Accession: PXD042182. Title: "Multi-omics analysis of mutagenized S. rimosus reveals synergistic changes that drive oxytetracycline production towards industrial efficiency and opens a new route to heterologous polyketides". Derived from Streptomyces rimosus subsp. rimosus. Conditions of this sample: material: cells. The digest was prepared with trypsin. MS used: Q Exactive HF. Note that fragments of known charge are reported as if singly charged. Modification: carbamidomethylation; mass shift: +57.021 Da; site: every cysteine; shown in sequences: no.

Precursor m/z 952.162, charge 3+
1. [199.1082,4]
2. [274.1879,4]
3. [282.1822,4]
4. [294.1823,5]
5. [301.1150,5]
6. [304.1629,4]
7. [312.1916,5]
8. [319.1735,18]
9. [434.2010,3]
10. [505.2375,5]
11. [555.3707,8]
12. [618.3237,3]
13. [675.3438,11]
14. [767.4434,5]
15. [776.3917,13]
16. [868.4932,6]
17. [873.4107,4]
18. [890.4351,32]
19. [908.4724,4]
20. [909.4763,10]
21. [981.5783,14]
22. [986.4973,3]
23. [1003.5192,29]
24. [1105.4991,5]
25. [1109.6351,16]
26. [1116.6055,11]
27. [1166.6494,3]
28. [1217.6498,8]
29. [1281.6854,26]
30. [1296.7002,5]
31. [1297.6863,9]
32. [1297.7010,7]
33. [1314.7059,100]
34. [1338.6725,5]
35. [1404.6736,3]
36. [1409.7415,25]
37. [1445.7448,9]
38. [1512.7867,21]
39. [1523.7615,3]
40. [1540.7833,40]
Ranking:
  VSLVRPDTLQGDQMPTLLNTGLADGSR: 0.99
Modifications: none | Calculated mass: 2853.4655 Da | Matched intensity: 89% | Bonds covered: 18 of 26 | Protein: Leucine-binding protein domain-containing protein (SRIMR7_15760, A0ABY3Z196) | Position in protein: 184-210 | Order taken from the database: V1-D7, G25-R27
Peak identities:
  199.1082 internal-PT
  282.1822 b3-H2O
  294.1823 internal-PTL-H2O
  301.1150 internal-QGD
  312.1916 internal-PTL
  319.1735 y3
  434.2010 y4
  505.2375 y5
  618.3237 y6
  675.3438 y7
  767.4434 b7
  776.3917 y8
  868.4932 b8
  890.4351 y9
  981.5783 b9
  986.4973 y10-NH3
  1003.5192 y10
  1109.6351 b10
  1116.6055 y11
  1166.6494 b11
  1217.6498 y12
  1281.6854 b12
  1296.7002 y13-H2O
  1297.6863 y13-NH3
  1314.7059 y13
  1409.7415 b13
  1445.7448 y14
  1512.7867 a14
  1523.7615 b14-NH3
  1540.7833 b14